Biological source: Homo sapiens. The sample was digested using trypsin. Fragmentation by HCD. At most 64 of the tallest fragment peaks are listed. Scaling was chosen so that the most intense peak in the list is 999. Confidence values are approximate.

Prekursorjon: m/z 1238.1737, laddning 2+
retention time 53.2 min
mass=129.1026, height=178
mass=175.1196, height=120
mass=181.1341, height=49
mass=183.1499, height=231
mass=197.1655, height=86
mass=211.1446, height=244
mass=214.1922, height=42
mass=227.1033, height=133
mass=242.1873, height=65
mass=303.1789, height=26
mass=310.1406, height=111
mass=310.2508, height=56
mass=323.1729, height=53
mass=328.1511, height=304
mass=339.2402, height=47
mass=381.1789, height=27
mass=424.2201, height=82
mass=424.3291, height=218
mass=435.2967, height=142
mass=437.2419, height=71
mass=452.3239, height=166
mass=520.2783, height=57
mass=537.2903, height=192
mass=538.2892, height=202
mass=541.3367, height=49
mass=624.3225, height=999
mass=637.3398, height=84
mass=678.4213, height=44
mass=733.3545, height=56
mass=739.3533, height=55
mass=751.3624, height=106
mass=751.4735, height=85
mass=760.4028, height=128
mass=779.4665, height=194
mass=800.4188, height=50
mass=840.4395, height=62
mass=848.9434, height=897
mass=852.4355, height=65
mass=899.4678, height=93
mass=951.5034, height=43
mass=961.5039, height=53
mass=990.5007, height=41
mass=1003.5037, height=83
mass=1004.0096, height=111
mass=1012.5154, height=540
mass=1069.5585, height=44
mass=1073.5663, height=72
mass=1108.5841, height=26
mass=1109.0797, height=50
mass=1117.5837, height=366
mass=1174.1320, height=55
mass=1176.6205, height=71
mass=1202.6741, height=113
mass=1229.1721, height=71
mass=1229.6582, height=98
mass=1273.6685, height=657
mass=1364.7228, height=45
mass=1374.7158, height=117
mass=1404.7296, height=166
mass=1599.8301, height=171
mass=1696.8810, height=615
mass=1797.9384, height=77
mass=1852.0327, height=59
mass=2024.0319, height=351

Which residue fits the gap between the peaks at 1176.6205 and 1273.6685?
gap=97.0480; residue=proline (P); residue mass=97.0528

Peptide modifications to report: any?
No reportable modification.

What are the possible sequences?
KIPIPETPPQTPPQVLDSPHQR
Probability correct: 0.99

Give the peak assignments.
175.1196 y1+; 303.1789 y2+; 537.2903 y4+; 624.3225 y5+; 739.3533 y6+; 852.4355 y7+; 951.5034 y8+; 1176.6205 y10+; 1273.6685 y11+; 637.3398 y11++; 1374.7158 y12+; 1599.8301 y14+; 800.4188 y14++; 1696.8810 y15+; 848.9434 y15++; 1797.9384 y16+; 899.4678 y16++; 2024.0319 y18+; 1012.5154 y18++; 1117.5837 y20++; 1174.1320 y21++; 242.1873 b2+; 339.2402 b3+; 452.3239 b4+; 678.4213 b6+; 779.4665 b7+; 1202.6741 b11+; 1852.0327 b17+; 840.4395 y15-NH3++; 1003.5037 y18-H2O++; 1004.0096 y18-NH3++; 1108.5841 y20-H2O++; 1109.0797 y20-NH3++; 435.2967 b4-NH3+; 214.1922 a2+; 424.3291 a4+; 751.4735 a7+; 1229.1721 parent-H2O++; 1229.6582 parent-NH3++; 183.1499 internal IP-CO; 211.1446 internal IP; 227.1033 internal PE; 310.1406 internal PET-H2O; 323.1729 internal PPQ; 328.1511 internal PET; 424.2201 internal TPPQ; 437.2419 internal PIPE; 538.2892 internal PIPET

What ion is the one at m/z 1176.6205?
That peak, m/z 1176.6205, is y10+: the last 10 residues (PQVLDSPHQR), charge 1+.

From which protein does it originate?
Connector enhancer of kinase suppressor of ras 1 (CNKSR1, Q969H4), residues 283 to 304.

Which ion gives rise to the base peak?
m/z 624.3225, ion y5+, the last 5 residues (SPHQR), charge 1+.

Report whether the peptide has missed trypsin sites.
Cleavage did not occur after K1; the total is 1.